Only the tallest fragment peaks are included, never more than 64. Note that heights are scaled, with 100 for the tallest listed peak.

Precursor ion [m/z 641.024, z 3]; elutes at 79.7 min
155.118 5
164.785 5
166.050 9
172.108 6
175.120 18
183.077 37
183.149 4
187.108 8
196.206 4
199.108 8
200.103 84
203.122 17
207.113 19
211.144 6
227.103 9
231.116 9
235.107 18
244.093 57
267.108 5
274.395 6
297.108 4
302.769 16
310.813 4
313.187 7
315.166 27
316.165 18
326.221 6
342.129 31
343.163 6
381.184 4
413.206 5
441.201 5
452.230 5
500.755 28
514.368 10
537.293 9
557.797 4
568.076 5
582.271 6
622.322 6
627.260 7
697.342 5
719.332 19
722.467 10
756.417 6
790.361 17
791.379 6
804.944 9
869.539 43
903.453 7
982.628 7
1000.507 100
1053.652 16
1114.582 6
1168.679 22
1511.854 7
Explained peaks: 172.108 (a2), 175.120 (y1), 183.077 (b2-NH3), 200.103 (b2), 313.187 (b3), 326.221 (y5^2+), 342.129 (PED internal), 441.201 (PEDV internal), 514.368 (y4), 627.260 (PEDVDA internal), 722.467 (y6), 756.417 (y13^2+), 804.944 (y14^2+), 869.539 (y7), 982.628 (y8), 1053.652 (y9), 1168.679 (y10)
Sequence: AQLPEDVDAIFAHIILR
Reliability: confident, 99%
Alternatives: none
Modifications: none
Monoisotopic mass: 1920.0469 Da
Intensity explained: 39%
Cleavages seen: 11 of 16
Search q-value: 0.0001
From protein: ORF (ORF, Q8I7Q1)
Protein's organism: Drosophila melanogaster
Neutral mass: 1920.050 Da
Apparently also in the isolation window: AGDVMVSFLPLAHMFER (3+, m/z 640.66): 244.093 (b3), 343.163 (b4), 582.271 (y4), 719.332 (y5), 903.453 (y7), 1000.507 (y8)

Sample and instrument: The biological material was derived from Drosophila melanogaster. Sample details: material: flight muscle. The enzyme used for digestion was trypsin. Acquisition details: instrument Q Exactive HF, fragmentation HCD.